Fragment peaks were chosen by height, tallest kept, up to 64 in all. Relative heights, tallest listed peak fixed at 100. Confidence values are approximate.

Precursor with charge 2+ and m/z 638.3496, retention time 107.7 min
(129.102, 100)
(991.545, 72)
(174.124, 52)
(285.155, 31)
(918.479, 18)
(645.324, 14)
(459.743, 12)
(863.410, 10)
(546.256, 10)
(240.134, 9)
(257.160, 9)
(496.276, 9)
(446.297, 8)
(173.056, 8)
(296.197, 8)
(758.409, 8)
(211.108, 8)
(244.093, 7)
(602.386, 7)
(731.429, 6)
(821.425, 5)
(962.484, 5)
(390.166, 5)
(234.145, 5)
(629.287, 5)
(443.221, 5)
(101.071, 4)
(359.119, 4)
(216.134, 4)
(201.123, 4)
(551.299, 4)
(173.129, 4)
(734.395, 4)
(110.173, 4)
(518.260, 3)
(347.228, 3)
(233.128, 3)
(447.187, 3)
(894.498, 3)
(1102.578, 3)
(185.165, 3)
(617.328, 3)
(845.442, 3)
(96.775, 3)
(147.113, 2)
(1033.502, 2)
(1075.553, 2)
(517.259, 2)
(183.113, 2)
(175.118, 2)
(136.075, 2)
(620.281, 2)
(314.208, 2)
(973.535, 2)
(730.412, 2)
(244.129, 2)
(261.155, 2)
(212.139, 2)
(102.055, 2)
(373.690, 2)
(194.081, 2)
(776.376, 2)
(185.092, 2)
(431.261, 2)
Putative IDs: {"(+57.02)-VQPYEGVVISK": "more likely than not"}
Observed mass: 1274.685 Da
Fragment ions:
101.071  Imm-Q
102.055  Imm-E
129.102  a1
136.075  Imm-Y
147.113  y1
173.129  internal IS-CO
183.113  internal IS-H2O
201.123  internal IS
216.134  y2-H2O
234.145  y2
257.160  a2
285.155  b2
347.228  y3
390.166  internal PYE
446.297  y4
447.187  internal PYEG
496.276  y9²⁺
546.256  internal PYEGV
551.299  y10-H2O²⁺
602.386  y6
645.324  internal PYEGVV
731.429  y7
894.498  y8
973.535  y9-H2O
991.545  y9
1102.578  y10-NH3

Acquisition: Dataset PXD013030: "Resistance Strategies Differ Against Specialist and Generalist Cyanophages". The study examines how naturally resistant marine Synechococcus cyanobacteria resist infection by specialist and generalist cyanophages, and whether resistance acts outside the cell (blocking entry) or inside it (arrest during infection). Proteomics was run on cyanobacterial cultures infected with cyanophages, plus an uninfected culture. Experimental condition: organism: Synechococcus; treatment: cyanophage infection. The proteins underwent trypsin digestion. Run on Q Exactive, fragmented with HCD.